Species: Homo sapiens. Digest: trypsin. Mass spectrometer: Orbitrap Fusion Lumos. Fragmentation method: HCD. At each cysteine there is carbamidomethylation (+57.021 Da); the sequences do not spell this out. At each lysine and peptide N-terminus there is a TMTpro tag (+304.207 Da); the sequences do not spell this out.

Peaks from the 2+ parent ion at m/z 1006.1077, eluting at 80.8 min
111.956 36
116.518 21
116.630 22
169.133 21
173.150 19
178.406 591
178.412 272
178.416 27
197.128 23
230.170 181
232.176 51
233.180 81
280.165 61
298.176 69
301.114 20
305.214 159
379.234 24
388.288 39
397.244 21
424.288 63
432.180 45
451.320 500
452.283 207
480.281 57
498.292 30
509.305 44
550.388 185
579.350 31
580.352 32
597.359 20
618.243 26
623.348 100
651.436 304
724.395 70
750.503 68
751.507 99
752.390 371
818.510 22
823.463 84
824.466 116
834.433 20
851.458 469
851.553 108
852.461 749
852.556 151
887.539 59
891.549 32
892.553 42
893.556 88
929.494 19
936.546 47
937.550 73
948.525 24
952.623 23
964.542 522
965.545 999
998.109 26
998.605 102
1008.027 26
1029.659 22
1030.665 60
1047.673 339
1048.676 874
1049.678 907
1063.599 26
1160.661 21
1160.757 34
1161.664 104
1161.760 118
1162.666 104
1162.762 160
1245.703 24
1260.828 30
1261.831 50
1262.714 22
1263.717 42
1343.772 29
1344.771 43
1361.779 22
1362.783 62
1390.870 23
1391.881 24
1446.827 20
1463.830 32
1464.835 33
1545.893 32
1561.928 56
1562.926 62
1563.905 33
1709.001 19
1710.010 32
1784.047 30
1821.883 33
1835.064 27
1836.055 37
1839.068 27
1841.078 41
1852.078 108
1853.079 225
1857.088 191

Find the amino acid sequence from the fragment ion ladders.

The precursor ion (m/z 1006.1077, charge 2+) has a neutral mass of 2010.201 Da.

y series read C-terminus first; origin at water plus a proton (19.018):
y1 451.320: +432.302 = K(+304.21)
y2 550.388: +99.068 = V
y3 651.436: +101.048 = T
y4 750.503: +99.067 = V
y5 851.553: +101.050 = T
y7 1047.673: +196.120 = perhaps P + V (order unknown)
y8 1160.757: +113.084 = L/I
Beyond the last y ion, up to the whole peptide (MH+): 850.45 = an unresolved gap

In the b series, reading runs from the N-terminus and begins at a proton (1.007):
b1 452.283: +451.276 = F with the terminal +304.21
b2 509.305: +57.022 = G
b3 623.348: +114.043 = N
b4 752.390: +129.042 = E
b5 851.458: +99.068 = V
b6 964.542: +113.084 = L/I
b8 1160.661: +196.119 = perhaps P + V (order unknown)

Partial sequence: FGNEVL<196.119>TVTVK. L is written for L/I.

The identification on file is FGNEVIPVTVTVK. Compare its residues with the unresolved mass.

196.119: PV, 196.121 by calculation
Whole peptide: calculated 2010.201 Da, measured 2010.201.

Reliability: 0.99
Matched peaks:
b6	964.54
y1	451.32
b5	851.46
b4	752.39
y7	1047.67
y3	651.44
b1	452.28
y2	550.39
whole tag	305.21
y5	851.55
b3	623.35
a5	823.46
a4	724.40
internal PVT	298.18
y4	750.50
a1	424.29
internal PVT-H2O	280.17
a6	936.55
b2	509.31
y8	1160.76
internal PVTVT	498.29
y7-H2O	1029.66
internal PVTV	397.24
b8	1160.66
internal PVTVTV	597.36
internal GNE	301.11
b5-NH3	834.43